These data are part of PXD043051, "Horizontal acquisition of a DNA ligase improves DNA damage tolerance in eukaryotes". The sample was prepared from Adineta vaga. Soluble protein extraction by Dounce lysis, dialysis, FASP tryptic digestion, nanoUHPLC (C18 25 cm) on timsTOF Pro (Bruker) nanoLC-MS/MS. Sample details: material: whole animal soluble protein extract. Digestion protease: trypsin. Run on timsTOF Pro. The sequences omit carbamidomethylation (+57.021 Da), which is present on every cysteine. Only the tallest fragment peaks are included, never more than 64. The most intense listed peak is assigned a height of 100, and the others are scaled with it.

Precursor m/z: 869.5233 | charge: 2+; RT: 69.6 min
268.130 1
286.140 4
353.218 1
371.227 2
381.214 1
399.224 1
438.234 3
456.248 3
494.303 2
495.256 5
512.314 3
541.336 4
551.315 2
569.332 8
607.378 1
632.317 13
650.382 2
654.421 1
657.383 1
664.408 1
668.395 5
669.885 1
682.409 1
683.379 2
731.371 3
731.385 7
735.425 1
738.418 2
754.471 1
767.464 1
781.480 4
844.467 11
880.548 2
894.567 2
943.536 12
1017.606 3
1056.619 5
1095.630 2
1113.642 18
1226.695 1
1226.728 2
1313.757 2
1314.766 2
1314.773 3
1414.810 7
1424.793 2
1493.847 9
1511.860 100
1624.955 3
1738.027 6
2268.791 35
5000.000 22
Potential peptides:
1. LIPTSLGIVLVHGYQK | 99%
Modifications: none; Precursor mass error: +7.6 ppm; Backbone bonds with an ion: 13 of 15; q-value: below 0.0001; Stretches of unproven order: Y14-K16
Peak annotations: {"268.130": "internal-PTS-H2O", "286.140": "internal-PTS", "371.227": "internal-SLGI", "399.224": "internal-IPTS", "438.234": "y3", "456.248": "internal-PTSLG", "495.256": "y4", "512.314": "b5", "569.332": "internal-PTSLGI", "607.378": "b6-H2O", "632.317": "y5", "654.421": "a7", "657.383": "y12^2+", "664.408": "b7-H2O", "682.409": "b7", "731.385": "y6", "844.467": "y7", "894.567": "b9", "943.536": "y8", "1056.619": "y9", "1113.642": "y10", "1226.728": "y11", "1313.757": "y12", "1314.766": "y12 M+1", "1414.810": "y13", "1493.847": "y14-H2O", "1511.860": "y14", "1624.955": "y15", "1738.027": "p"}